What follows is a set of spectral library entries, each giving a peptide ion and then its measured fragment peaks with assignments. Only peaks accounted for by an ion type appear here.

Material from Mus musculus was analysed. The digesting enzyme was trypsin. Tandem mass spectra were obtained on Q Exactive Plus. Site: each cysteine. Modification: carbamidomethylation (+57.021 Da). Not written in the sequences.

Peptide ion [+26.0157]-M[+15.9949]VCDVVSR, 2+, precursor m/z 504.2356
72.08 = 0.33 "imm(V)"
88.04 = 0.04 "imm(D)"
112.09 = 0.04 "imm(R-NH3)"
133.04 = 0.05 "imm(C(cam))"
146.06 = 0.12 "a1"
174.06 = 0.08 "b1"
175.12 = 0.17 "y1"
209.13 = 0.09 "b2-CH4SO"
245.13 = 0.56 "a2"
255.12 = 0.11 "b2-H2O"
262.15 = 0.11 "y2"
273.13 = 0.11 "b2"
361.22 = 0.13 "y3"
375.14 = 0.06 "internal VCD"
460.29 = 0.26 "y4"
472.24 = 0.16 "precursor-CH4SO++"
484.19 = 0.04 "b4-CH4SO"
575.31 = 0.22 "y5"
717.34 = 0.06 "y6-H2O"
735.34 = 1.00 "y6"
834.41 = 0.07 "y7"
Confidence: probable, 90%